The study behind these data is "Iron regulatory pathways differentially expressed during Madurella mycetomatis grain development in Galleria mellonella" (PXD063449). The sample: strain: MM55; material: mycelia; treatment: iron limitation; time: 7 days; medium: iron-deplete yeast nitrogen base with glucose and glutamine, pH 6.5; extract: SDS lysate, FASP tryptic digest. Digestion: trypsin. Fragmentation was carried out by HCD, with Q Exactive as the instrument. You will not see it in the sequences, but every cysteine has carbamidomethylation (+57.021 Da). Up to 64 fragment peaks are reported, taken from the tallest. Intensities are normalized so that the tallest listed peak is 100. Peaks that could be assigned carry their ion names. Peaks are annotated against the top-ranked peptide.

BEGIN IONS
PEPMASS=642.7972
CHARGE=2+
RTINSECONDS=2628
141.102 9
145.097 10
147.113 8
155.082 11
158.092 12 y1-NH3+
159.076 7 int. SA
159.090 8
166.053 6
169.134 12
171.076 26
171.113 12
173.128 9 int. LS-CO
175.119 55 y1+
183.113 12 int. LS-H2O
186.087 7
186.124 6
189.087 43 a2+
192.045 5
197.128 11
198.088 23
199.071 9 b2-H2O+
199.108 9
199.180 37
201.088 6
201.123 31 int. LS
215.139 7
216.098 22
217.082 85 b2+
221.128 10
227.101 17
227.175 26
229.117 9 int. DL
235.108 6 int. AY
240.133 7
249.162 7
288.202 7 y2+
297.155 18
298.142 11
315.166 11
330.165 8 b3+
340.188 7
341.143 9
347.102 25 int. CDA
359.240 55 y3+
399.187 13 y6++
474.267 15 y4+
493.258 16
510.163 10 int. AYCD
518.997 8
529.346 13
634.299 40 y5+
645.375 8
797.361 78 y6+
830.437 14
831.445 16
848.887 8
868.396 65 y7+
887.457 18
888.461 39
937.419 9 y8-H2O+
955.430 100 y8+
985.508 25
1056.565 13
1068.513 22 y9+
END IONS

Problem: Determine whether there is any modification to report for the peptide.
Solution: No modification to report.

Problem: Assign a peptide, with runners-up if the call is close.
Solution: TDLSAYCDALR
Estimated confidence: secure
Alternatives: none close

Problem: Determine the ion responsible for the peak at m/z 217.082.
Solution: For m/z 217.082, the assignment is b2+: the first 2 residues (TD), charge 1+.

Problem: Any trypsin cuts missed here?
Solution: No, none.

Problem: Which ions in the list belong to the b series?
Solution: b2 and b3.

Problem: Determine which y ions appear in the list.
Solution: y1, y2, y3, y4, y5, y6, y7, y8 and y9.